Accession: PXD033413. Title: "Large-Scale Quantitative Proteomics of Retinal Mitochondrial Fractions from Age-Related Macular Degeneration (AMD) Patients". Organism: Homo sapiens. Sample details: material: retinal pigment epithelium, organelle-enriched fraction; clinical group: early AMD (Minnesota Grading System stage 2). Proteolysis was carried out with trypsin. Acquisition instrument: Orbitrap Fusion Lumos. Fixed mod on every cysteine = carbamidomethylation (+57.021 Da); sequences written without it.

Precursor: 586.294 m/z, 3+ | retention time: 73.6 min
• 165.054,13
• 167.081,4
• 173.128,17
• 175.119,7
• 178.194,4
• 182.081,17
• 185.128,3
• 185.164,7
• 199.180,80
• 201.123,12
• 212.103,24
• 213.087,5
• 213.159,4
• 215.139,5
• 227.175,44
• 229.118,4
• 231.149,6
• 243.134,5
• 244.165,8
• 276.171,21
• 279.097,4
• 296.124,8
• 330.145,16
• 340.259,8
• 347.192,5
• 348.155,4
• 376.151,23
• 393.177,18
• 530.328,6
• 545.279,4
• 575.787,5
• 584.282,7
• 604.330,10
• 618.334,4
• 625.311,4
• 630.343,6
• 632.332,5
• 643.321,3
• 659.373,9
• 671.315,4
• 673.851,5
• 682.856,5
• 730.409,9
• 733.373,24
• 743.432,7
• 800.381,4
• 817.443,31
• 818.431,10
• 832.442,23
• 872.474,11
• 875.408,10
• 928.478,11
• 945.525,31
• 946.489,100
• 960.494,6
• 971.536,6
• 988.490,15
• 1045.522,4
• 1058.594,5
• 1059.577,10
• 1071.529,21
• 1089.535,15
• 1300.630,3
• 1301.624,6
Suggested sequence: FKPSYVHSFGLTPNY (confidence 99%)
Mods: none | Protein: Retinoid isomerohydrolase (RPE65, Q16518) | Measured neutral mass: 1755.860 Da | Cleavage: one end was not made by the enzyme
Explained peaks:
946.489 b8
376.151 y3-NH3
276.171 b2
393.177 y3
182.081 y1
330.145 int(PSY-H2O)
928.478 b8-H2O
296.124 y2
584.282 int(PSYVH)
632.332 b11 2+
575.787 b10 2+
673.851 b12-H2O 2+
682.856 b12 2+
671.315 int(PSYVHS)
279.097 y2-NH3
348.155 int(PSY)